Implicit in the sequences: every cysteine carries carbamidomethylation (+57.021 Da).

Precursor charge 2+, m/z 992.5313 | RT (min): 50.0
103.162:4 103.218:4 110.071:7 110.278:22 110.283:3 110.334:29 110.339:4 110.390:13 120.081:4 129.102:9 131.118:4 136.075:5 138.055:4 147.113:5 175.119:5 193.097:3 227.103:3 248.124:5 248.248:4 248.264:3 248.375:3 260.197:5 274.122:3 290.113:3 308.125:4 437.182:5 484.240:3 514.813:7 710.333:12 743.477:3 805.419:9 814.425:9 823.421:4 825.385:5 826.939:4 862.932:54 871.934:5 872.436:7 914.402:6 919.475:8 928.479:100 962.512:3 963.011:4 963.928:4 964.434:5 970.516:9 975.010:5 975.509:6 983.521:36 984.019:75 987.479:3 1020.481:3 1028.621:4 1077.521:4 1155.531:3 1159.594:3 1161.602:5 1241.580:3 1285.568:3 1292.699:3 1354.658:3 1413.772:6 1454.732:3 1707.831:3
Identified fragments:
| m/z | ion |
|---|---|
| 147.113 | y1 +K |
| 260.197 | y2 +I |
| 743.477 | y6 |
| 1028.621 | y8 +RE |
| 514.813 | y8^2 |
| 308.125 | b3 +GYS |
| 1241.580 | b11 |
| 1354.658 | b12 +I |
| 805.419 | b14^2 +VR |
| 862.932 | b15^2 +D |
| 919.475 | b16^2 +I |
| 129.102 | y1-H2O |
| 1413.772 | y12-NH3 |
| 290.113 | b3-H2O |
| 437.182 | b4-H2O |
| 1707.831 | b15-NH3 |
| 193.097 | a2 |
| 983.521 | precursor-H2O^2 |
| 984.019 | precursor-NH3^2 |
| 120.081 | imm. F |
| 136.075 | imm. Y |
Putative IDs:
1. GYSFVTTAEREIVRDIK (90%)
Modifications: none
Theoretical neutral mass: 1983.0425 Da
Precursor mass error: +2.8 ppm
Explained intensity: 43%
Cleavages seen: 7 of 16
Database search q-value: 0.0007
Observed mass: 1983.048 Da

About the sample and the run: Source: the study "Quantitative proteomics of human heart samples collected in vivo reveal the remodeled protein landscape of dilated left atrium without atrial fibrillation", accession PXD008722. This one is from Homo sapiens. Experimental condition: material: right atrium biopsy; clinical group: mitral valve regurgitation; fraction: 5. The digest was prepared with trypsin. Peptides were fragmented with HCD and the spectra were recorded on Q Exactive.